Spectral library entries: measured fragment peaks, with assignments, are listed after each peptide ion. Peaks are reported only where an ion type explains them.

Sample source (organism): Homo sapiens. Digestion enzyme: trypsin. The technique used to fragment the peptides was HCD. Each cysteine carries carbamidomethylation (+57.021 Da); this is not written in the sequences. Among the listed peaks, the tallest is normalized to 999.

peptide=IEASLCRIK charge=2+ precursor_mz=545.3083
<peaks>
#1 102.055  51 imm. E
#2 129.102  107 y1-H2O
#3 130.086  60 y1-NH3
#4 147.113  100 y1
#5 159.076  21 int AS
#6 173.092  26 int EA-CO
#7 183.076  16 int EA-H2O
#8 201.087  30 int EA
#9 201.123  24 int SL
#10 215.139  645 a2
#11 243.134  663 b2
#12 260.196  26 y2
#13 314.171  97 b3
#14 345.210  34 y5 2+
#15 383.193  31 b4-H2O
#16 388.726  80 y6 2+
#17 401.202  22 b4
#18 415.240  15 y7-H2O 2+
#19 416.297  36 y3
#20 424.244  303 y7 2+
#21 479.760  165 y8-H2O 2+
#22 488.765  269 y8 2+
#23 559.303  24 y4-NH3
#24 576.329  192 y4
#25 689.413  165 y5
#26 758.436  17 y6-H2O
#27 759.423  27 y6-NH3
#28 776.444  353 y6
#29 829.473  42 y7-H2O
#30 847.481  999 y7
#31 943.494  23 b8
#32 958.509  52 y8-H2O
#33 976.522  321 y8
</peaks>
Conf.: firm, 99%